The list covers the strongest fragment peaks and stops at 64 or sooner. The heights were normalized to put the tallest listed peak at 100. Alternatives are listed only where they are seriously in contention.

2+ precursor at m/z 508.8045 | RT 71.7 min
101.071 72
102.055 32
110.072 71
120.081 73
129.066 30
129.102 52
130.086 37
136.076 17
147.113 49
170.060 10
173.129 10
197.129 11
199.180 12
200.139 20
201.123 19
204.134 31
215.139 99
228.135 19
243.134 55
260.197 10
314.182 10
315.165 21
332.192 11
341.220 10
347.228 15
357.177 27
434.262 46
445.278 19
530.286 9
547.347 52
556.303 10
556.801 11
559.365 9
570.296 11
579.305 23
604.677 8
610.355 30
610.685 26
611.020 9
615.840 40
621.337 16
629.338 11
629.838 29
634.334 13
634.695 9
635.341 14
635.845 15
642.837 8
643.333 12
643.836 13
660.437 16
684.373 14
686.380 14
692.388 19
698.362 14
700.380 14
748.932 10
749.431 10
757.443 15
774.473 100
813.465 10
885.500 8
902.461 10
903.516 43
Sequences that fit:
1) LENIISSLK [0.99]
Modified residues: none
Calculated monoisotopic mass: 1015.5914 Da
Error: +3.0 ppm
Bond coverage: 8 of 8
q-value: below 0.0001
Protein: Intermembrane lipid transfer protein VPS13A (Vps13a, Q5H8C4)
Organism: Mus musculus
Marked peaks:
m/z 102.055: immonium E
m/z 129.102: y1-H2O
m/z 130.086: y1-NH3
m/z 147.113: y1
m/z 215.139: a2
m/z 243.134: b2
m/z 260.197: y2
m/z 341.220: internal NII
m/z 347.228: y3
m/z 357.177: b3
m/z 434.262: y4
m/z 547.347: y5
m/z 660.437: y6
m/z 757.443: y7-NH3
m/z 774.473: y7
m/z 885.500: y8-H2O
m/z 903.516: y8

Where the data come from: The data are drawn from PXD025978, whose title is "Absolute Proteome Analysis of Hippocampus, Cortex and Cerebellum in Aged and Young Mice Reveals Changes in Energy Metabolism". organism=Mus musculus. Sample details: strain: C57BL/10J; extract: SDS lysate, MED FASP LysC and trypsin digest. Digestion protease: trypsin. Spectra were recorded on Q Exactive HF using HCD fragmentation.